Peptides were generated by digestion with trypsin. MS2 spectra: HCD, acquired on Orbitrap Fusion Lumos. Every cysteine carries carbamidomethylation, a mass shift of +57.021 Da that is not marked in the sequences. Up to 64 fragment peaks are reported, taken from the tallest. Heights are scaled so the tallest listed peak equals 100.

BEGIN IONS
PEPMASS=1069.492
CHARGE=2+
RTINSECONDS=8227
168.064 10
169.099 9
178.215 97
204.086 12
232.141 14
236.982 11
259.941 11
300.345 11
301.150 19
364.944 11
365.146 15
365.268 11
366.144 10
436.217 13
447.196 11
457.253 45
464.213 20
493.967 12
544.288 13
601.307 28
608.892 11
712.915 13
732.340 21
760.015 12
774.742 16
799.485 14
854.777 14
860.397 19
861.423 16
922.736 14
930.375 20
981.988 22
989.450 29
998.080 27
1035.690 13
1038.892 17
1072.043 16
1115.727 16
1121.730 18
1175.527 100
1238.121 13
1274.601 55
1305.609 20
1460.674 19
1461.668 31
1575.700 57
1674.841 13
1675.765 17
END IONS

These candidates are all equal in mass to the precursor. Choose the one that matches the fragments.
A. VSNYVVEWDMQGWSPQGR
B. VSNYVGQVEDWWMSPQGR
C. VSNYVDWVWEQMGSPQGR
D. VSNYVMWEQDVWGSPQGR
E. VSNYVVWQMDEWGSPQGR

C, peptide VSNYVDWVWEQMGSPQGR. Matched b and y ion counts: 6 for A, 6 for B, 13 for C, 7 for D and 7 for E.

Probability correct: 0.99
What each peak is: 169.099 is b2-H2O; 232.141 is y2; 301.150 is b3; 365.146 is internal-SNY; 436.217 is a4; 447.196 is b4-NH3; 457.253 is y4; 464.213 is b4; 544.288 is y5; 601.307 is y6; 732.340 is y7; 860.397 is y8; 989.450 is y9; 1175.527 is y10; 1274.601 is y11; 1460.674 is y12; 1461.668 is y12 M+1; 1575.700 is y13